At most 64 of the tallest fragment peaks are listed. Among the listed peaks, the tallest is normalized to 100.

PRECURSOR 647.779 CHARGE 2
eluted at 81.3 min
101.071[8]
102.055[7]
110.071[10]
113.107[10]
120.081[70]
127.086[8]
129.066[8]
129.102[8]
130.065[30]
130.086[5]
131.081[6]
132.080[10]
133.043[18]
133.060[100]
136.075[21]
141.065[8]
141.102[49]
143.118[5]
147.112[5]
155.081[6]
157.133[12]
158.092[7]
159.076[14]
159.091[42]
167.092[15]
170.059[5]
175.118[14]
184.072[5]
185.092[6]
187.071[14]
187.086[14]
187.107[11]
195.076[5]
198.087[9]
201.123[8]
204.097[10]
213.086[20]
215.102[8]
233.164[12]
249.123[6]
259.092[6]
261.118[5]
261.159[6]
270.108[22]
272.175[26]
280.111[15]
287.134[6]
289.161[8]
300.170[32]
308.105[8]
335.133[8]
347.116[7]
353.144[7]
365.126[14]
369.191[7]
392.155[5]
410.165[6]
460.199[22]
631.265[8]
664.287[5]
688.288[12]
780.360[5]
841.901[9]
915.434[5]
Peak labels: 120.081: imm(F); 133.043: imm(C(cam)); 133.060: y1; 159.091: imm(W); 187.071: y2-NH3; 204.097: y2; 261.118: y3; 270.108: GPD internal; 272.175: a2; 287.134: GTGA internal; 300.170: b2; 365.126: C[+57.0215]FG internal; 460.199: b3; 631.265: y7; 664.287: b5; 688.288: y8
Potential peptides: {"IWC[+57.0215]FGPDGTGAN": "99%"}
Modified residues: carbamidomethylation on C3
Share of listed intensity explained: 46%
Bond coverage: 7 of 11
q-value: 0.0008
From protein: BMA-EEF-2 (bma-eef-2, A0A0H5S693)
Residues: 643-654
Species: Brugia malayi
Specificity: one end was not made by the enzyme

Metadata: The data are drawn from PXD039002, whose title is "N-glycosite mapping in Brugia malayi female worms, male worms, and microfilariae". Organism(s): Brugia malayi. Sample details: material: microfilariae; time: microfilariae; treatment: PNGase F deglycosylation in 18O water; extract: total tryptic peptides (no enrichment). The sample was digested using trypsin. Instrument = Q Exactive; fragmentation = HCD.